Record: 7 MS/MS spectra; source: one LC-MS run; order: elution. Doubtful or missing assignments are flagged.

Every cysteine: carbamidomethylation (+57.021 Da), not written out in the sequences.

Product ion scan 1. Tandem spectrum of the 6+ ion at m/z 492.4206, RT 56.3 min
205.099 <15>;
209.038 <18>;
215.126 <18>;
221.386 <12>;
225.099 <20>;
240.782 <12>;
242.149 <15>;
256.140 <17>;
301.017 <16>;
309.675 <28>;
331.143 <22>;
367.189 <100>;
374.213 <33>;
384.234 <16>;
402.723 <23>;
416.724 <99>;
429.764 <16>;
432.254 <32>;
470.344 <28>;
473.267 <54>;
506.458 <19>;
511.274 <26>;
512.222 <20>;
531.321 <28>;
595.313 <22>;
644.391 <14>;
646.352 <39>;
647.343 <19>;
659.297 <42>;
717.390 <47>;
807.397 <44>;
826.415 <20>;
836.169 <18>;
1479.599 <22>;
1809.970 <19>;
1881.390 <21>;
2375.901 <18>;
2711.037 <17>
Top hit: RAVGPHDVLIVISHCGICHSDIHQAR via the M+2 peak
Certainty: 90%
Organism: Nitrospira moscoviensis | Precursor neutral mass: 2948.480 Da (M+2 peak)
Fragment ions:
m/z 374.213: y3
m/z 511.274: y4
m/z 256.140: y4(2+)
m/z 826.415: y7
m/z 384.234: b4
m/z 309.675: b6(2+)
m/z 367.189: b7(2+)
m/z 416.724: b8(2+)
m/z 473.267: b9(2+)
m/z 331.143: int(CGI)

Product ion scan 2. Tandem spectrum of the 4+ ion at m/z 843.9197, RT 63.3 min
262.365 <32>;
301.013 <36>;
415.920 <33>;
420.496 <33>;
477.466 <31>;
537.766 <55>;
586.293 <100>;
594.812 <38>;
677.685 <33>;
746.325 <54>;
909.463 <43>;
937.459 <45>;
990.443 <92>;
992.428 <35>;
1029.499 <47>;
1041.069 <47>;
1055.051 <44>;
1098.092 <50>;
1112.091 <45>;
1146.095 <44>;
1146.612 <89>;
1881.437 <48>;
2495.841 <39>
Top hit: NGRPHEFVHLQPARPISTALCPFCPGQER via the M+1 peak
Certainty: 60%
Precursor neutral mass: 3371.650 Da (M+1 peak)
Fragment ions:
m/z 586.293: y5
m/z 746.325: y6
m/z 990.443: y8
m/z 937.459: b8
m/z 537.766: b9(2+)
m/z 1055.051: b19(2+)
m/z 909.463: a8

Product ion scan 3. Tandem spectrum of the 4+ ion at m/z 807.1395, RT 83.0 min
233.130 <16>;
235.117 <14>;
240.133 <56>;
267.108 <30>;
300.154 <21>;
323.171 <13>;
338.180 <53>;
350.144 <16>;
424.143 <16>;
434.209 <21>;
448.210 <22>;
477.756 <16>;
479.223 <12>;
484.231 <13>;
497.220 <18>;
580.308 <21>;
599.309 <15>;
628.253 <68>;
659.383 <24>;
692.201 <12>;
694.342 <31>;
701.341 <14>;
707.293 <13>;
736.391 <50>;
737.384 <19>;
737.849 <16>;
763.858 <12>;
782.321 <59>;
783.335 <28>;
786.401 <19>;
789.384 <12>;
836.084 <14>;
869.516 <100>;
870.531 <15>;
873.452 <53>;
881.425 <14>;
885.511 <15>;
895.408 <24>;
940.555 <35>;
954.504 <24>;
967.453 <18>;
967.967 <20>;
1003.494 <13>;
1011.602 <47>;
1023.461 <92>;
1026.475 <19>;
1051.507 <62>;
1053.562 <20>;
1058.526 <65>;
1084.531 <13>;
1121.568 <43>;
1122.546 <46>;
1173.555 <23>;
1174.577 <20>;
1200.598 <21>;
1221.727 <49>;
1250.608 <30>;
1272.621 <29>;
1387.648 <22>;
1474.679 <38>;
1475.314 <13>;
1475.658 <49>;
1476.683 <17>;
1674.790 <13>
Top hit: PHDFMPGLAGVPAATSSISDVDGQHGVLEYR via the M+2 peak
Certainty: 99%
Organism: Nitrospira moscoviensis | Precursor neutral mass: 3224.529 Da (M+2 peak)
Fragment ions:
m/z 338.180: y2
m/z 580.308: y4
m/z 736.391: y6
m/z 873.452: y7
m/z 1058.526: y9
m/z 1173.555: y10
m/z 1272.621: y11
m/z 1387.648: y12
m/z 694.342: y12(2+)
m/z 1474.679: y13
m/z 737.849: y13(2+)
m/z 1674.790: y15
m/z 881.425: y16(2+)
m/z 967.453: y18(2+)
m/z 1051.507: y20(2+)
m/z 701.341: y20(3+)
m/z 235.117: b2
m/z 350.144: b3
m/z 497.220: b4
m/z 628.253: b5
m/z 782.321: b7
m/z 895.408: b8
m/z 448.210: b8(2+)
m/z 1023.461: b10
m/z 1122.546: b11
m/z 707.293: b6-H2O
m/z 240.133: int(PAA)

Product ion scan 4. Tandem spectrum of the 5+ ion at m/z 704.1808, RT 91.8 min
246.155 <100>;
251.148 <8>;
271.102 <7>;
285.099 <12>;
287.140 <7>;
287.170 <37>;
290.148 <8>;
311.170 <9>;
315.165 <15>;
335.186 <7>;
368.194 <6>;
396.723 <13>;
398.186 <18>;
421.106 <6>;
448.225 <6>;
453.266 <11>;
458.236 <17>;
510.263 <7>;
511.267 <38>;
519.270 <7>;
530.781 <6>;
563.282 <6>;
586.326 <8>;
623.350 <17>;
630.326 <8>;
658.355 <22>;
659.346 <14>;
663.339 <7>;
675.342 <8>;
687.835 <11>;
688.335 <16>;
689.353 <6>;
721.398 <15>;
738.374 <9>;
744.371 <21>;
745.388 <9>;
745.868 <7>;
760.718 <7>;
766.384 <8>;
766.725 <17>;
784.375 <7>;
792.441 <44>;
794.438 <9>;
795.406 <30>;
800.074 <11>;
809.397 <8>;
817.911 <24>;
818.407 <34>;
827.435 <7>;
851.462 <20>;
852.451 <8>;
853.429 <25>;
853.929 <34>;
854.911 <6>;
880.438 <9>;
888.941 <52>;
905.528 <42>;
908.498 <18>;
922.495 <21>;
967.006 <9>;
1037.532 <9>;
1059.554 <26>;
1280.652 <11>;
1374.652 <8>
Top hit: M[Oxidation]HLIPLALLVTPNVHEAQQLSGVEIHSLPDAR via the M+2 peak
Certainty: 85%
Organism: Nitrospira moscoviensis | Precursor neutral mass: 3515.868 Da (M+2 peak)
Fragment ions:
m/z 246.155: y2
m/z 458.236: y4
m/z 658.355: y6
m/z 795.406: y7
m/z 908.498: y8
m/z 1037.532: y9
m/z 519.270: y9(2+)
m/z 1280.652: y12
m/z 766.384: y21(3+)
m/z 800.074: y22(3+)
m/z 285.099: b2
m/z 398.186: b3
m/z 511.267: b4
m/z 721.398: b6
m/z 792.441: b7
m/z 396.723: b7(2+)
m/z 905.528: b8
m/z 453.266: b8(2+)
m/z 510.263: y9-H2O(2+)
m/z 251.148: int(HL)
m/z 311.170: int(PNV)
m/z 448.225: int(PNVH)
m/z 766.725: y21(3+)+i

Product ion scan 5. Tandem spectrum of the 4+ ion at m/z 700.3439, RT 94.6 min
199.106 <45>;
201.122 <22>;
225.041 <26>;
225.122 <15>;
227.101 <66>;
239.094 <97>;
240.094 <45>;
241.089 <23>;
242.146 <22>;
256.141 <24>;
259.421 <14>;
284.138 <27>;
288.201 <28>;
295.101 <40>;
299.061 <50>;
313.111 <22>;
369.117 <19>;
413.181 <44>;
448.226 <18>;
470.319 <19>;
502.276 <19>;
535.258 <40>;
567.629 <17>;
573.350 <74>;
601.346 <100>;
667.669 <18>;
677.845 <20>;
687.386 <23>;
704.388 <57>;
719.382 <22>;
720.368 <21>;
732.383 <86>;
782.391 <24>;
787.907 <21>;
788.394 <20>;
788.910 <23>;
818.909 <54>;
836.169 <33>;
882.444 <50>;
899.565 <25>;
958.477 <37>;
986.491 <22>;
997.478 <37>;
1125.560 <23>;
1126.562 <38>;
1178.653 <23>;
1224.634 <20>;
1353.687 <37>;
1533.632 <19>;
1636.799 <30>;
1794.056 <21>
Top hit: RPFTVMPEMAPWEVKDYALSWSR via the M+2 peak
Certainty: 99%
Organism: Nitrospira moscoviensis | Precursor neutral mass: 2797.346 Da (M+2 peak)
Fragment ions:
m/z 448.226: y3
m/z 535.258: y4
m/z 719.382: y6
m/z 882.444: y7
m/z 997.478: y8
m/z 1125.560: y9
m/z 1224.634: y10
m/z 1353.687: y11
m/z 1636.799: y13
m/z 818.909: y13(2+)
m/z 201.122: b3(2+)
m/z 502.276: b4
m/z 601.346: b5
m/z 732.383: b6
m/z 958.477: b8
m/z 573.350: a5
m/z 704.388: a6
m/z 413.181: int(PWE)
m/z 1126.562: y9+i

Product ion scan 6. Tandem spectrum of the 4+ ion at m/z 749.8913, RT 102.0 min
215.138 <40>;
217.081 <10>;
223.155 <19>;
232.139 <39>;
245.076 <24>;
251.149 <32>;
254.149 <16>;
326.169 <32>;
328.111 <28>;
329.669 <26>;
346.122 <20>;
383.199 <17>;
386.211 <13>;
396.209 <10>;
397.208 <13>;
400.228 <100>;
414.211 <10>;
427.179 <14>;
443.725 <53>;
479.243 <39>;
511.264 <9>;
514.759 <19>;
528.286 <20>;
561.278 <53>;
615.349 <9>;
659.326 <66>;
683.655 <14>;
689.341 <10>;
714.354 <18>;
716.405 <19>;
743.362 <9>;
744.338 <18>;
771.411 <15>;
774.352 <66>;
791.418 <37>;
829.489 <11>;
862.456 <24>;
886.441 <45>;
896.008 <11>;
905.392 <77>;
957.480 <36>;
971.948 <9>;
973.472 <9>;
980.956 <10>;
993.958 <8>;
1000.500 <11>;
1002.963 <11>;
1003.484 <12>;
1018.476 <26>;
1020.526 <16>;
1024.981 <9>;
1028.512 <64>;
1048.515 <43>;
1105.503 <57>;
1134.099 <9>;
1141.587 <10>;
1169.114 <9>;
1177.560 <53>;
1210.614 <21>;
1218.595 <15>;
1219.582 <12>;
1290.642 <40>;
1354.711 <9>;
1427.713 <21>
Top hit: TIDETVANLKEAVALHLEGEAPAMFGLR via the M+1 peak
Certainty: 90%
Organism: Nitrospira moscoviensis | Precursor neutral mass: 2995.536 Da (M+1 peak)
Fragment ions:
m/z 791.418: y7
m/z 396.209: y7(2+)
m/z 862.456: y8
m/z 1048.515: y10
m/z 1177.560: y11
m/z 1290.642: y12
m/z 1427.713: y13
m/z 714.354: y13(2+)
m/z 1169.114: y22(2+)
m/z 215.138: b2
m/z 659.326: b6
m/z 957.480: b9
m/z 328.111: int(DET-H2O)
m/z 346.122: int(DET)

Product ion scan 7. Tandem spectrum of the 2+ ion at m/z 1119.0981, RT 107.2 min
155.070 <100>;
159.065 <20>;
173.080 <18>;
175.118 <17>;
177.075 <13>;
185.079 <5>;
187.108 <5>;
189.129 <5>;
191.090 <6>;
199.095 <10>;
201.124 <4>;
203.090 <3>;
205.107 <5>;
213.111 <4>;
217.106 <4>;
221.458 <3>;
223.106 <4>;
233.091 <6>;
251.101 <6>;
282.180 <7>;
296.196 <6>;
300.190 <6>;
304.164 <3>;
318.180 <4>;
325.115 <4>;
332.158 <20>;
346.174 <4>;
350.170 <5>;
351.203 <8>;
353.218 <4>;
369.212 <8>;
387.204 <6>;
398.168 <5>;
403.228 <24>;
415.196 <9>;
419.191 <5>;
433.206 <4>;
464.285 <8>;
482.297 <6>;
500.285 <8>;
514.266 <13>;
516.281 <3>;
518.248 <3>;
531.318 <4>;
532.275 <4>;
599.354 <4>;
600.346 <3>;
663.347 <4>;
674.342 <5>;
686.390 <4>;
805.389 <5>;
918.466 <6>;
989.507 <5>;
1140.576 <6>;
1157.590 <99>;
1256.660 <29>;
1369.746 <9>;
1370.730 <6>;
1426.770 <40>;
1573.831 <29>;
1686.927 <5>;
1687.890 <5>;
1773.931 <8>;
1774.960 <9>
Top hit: YSVLSLFGLVPAALMGVDVER via the M+1 peak
Certainty: 99%
Organism: Nitrospira moscoviensis | Precursor neutral mass: 2236.182 Da (M+1 peak)
Fragment ions:
m/z 175.118: y1
m/z 304.164: y2
m/z 403.228: y3
m/z 518.248: y4
m/z 674.342: y6
m/z 805.389: y7
m/z 918.466: y8
m/z 989.507: y9
m/z 1157.590: y11
m/z 1256.660: y12
m/z 1369.746: y13
m/z 1426.770: y14
m/z 1573.831: y15
m/z 1686.927: y16
m/z 1773.931: y17
m/z 251.101: b2
m/z 350.170: b3
m/z 1140.576: y11-NH3
m/z 233.091: b2-H2O
m/z 332.158: b3-H2O
m/z 532.275: b5-H2O
m/z 223.106: a2
m/z 187.108: int(SV)
m/z 201.124: int(LS)
m/z 282.180: int(SVL-H2O)
m/z 300.190: int(SVL)
m/z 318.180: int(LFG)
m/z 353.218: int(PAAL)
m/z 387.204: int(AALM)

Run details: Taxonomy: Nitrospira moscoviensis. Sample conditions: run type: fraction series; strain: M-1; genome: NZ_CP011801.1; material: cells; medium: NOB mineral salts medium with nitrite; setting: membrane bioreactor, steady state; extract: soluble protein fraction, high pH reversed-phase fractionated; fraction: high pH fraction 8. Proteolytic enzyme: trypsin. Data acquired on Q Exactive.